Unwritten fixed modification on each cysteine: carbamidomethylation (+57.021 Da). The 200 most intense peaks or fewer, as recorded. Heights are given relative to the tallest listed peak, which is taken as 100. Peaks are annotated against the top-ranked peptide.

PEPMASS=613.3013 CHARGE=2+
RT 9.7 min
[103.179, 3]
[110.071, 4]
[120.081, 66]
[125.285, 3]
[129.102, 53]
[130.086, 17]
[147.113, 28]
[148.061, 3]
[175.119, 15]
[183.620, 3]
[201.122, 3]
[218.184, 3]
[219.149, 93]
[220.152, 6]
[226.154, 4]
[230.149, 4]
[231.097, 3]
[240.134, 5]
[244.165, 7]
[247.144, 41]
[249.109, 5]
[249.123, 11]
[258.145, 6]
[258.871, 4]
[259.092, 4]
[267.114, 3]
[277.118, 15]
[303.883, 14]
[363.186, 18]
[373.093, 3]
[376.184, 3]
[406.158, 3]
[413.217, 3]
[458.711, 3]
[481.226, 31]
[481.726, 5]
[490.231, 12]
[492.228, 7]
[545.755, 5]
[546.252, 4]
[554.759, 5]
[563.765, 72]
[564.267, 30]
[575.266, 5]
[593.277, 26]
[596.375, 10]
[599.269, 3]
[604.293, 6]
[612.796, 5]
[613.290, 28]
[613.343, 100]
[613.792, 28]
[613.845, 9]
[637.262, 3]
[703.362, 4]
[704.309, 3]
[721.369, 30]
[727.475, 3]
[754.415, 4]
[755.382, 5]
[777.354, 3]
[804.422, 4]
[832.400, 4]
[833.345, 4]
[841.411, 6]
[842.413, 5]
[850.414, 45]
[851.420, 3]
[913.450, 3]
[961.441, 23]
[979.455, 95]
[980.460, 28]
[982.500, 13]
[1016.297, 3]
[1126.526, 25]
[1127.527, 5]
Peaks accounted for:
120.08 immonium F
129.10 y(1)-H2O
130.09 y(1)-NH3
147.11 y(1)
219.15 a(2)
220.15 a(2) isotope
230.15 internal KT
231.10 internal TE
247.14 b(2)
249.12 internal FE-CO
258.15 y(2)-H2O
259.09 internal EE
277.12 internal FE
363.19 y(3)
376.18 b(3)
406.16 internal FEE
481.23 y(8)-H2O++
481.73 y(8)-H2O++ isotope
490.23 y(8)++
492.23 y(4)
554.76 y(9)-H2O++
563.77 y(9)++
564.27 y(9)++ isotope
575.27 y(5)-H2O
593.28 y(5)
604.29 p-H2O++
703.36 y(6)-H2O
721.37 y(6)
832.40 y(7)-H2O
850.41 y(7)
851.42 y(7) isotope
961.44 y(8)-H2O
979.46 y(8)
980.46 y(8) isotope
1126.53 y(9)
1127.53 y(9) isotope
Best candidate: VFEEKTESEK
Match confidence: 0.99
Mods: none
Monoisotopic mass: 1224.5874 Da
Precursor error: +0.5 ppm
Intensity explained: 71%
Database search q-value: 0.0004
From protein: Mitochondrial transcription rescue factor 1 (MTRES1, Q9P0P8)
Location: 211-220
Measured neutral mass: 1224.588 Da

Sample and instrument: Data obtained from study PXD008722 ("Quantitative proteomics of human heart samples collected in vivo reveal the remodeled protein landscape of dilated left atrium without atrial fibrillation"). Taxon: Homo sapiens. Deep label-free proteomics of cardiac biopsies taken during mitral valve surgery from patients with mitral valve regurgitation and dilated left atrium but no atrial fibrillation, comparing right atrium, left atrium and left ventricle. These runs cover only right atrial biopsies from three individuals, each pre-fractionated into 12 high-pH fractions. Proteins were cut into peptides with trypsin. These are HCD spectra acquired on Q Exactive.